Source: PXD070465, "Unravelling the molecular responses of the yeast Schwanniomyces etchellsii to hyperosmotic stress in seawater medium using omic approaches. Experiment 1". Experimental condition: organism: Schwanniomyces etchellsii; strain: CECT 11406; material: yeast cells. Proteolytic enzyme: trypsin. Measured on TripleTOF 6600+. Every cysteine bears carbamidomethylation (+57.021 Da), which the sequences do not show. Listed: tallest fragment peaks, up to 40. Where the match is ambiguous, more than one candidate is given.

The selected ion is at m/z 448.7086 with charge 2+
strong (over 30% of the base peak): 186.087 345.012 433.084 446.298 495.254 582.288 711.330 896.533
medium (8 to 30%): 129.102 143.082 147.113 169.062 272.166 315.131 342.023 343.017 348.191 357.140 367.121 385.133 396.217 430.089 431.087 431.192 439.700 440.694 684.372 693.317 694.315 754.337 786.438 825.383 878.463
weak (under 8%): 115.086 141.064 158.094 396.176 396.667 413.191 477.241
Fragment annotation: 147.113 (y1), 348.191 (y3), 495.254 (y4), 582.288 (y5), 711.330 (y6), 825.383 (y7), 413.191 (y7²⁺), 186.087 (b2), 315.131 (b3), 129.102 (y1-H2O), 477.241 (y4-H2O), 693.317 (y6-H2O), 694.315 (y6-NH3), 169.062 (b2-NH3), 385.133 (b4-NH3), 158.094 (a2), 439.700 (prec-H2O²⁺)
Best hit: ANESFSNK - 99%
Mods: none
Molecular formula: C37H57N11O15
Theoretical neutral mass: 895.4036 Da
Matched intensity: 45%
Backbone bonds with an ion: 6 of 7
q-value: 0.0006
Order taken from the database: S6-N7